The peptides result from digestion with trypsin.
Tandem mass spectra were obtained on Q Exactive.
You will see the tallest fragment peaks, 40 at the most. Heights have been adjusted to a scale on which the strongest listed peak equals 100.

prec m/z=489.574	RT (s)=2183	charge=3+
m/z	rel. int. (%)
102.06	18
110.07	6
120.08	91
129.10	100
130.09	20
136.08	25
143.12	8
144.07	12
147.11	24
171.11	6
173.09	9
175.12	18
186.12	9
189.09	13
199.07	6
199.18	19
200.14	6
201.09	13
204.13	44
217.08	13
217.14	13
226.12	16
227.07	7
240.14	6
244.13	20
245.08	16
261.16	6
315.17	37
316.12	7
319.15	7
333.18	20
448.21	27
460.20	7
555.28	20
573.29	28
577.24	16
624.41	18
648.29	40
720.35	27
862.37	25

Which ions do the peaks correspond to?
| m/z | ion |
|---|---|
| 147.11 | y1 |
| 204.13 | y2 |
| 333.18 | y3 |
| 448.21 | y4 |
| 577.24 | y5 |
| 648.29 | y6 |
| 217.08 | b2 |
| 460.20 | b4 |
| 573.29 | b5 |
| 720.35 | b6 |
| 129.10 | y1-H2O |
| 130.09 | y1-NH3 |
| 186.12 | y2-H2O |
| 315.17 | y3-H2O |
| 199.07 | b2-H2O |
| 555.28 | b5-H2O |
| 189.09 | a2 |
| 143.12 | int(VA-CO) |
| 171.11 | int(VA) |
| 173.09 | int(AE-CO) |
| 201.09 | int(AE) |
| 227.07 | int(ED-H2O) |
| 244.13 | int(DK) |
| 245.08 | int(ED) |
| 261.16 | int(IF) |
| 316.12 | int(AED) |
| 102.06 | imm(E) |
| 120.08 | imm(F) |

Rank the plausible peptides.
1) DTDKIFVAEDEGK: 99%

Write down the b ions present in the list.
b2, b4, b5 and b6.

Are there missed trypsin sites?
No cut occurred after K4, so the count is 1.